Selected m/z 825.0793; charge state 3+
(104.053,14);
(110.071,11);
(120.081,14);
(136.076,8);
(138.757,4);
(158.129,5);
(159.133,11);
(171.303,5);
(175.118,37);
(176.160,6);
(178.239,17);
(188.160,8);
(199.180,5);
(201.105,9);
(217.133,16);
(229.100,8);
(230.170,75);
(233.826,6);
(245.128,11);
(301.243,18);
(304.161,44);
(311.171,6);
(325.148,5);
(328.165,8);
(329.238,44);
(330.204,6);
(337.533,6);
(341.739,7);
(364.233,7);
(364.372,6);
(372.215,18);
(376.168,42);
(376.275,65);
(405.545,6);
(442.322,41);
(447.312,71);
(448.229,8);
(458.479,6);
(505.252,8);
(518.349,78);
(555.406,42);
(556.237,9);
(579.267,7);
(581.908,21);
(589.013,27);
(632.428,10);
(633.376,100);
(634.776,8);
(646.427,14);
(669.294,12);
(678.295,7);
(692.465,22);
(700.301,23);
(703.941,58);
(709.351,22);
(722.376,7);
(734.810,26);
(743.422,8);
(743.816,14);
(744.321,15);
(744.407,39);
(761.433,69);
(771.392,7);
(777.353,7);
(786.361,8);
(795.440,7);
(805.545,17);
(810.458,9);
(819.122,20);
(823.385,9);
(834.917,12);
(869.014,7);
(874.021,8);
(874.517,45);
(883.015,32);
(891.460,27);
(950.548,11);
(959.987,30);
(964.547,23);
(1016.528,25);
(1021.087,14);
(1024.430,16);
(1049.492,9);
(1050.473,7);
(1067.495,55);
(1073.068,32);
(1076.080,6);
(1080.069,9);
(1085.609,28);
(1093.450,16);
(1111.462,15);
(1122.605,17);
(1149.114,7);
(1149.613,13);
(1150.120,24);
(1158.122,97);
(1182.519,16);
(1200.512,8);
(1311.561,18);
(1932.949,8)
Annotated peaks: imm M at 104.053; imm H at 110.071; imm F at 120.081; a2 at 201.105; b2 at 229.100; intact tag at 230.170; int PVN at 311.171; y5-18^2 at 372.215; b3 at 376.168; y1 at 376.275; y2 at 447.312; int PVNH at 448.229; int PVNHG at 505.252; y3 at 518.349; y4 at 633.376; b13^2 at 700.301; b14-18^2 at 734.810; y5-18 at 743.422; b14^2 at 743.816; b14^2 isotope at 744.321; y5-17 at 744.407; y5 at 761.433; b7 at 823.385; y6 at 874.517; b10-18 at 1050.473
Best candidate: MPFPVNHGTSSEDSLLQDAAK[+229.1629] (0.99)
Mods: a TMT 6/10/11-plex tag on K21 | Elemental formula: C104[13C]4H170N27[15N]O36S | Monoisotopic mass: 2472.2158 Da | Precursor error: +0.1 ppm | Explained intensity: 38% | Backbone bonds with an ion: 11 of 20 | Measured neutral mass: 2472.216 Da

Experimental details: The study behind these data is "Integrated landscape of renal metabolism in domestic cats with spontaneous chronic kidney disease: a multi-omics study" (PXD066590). The sample is from Felis catus. Conditions of this sample: material: kidney medulla. The digest was prepared with trypsin. Note that the instrument was Orbitrap Fusion Lumos.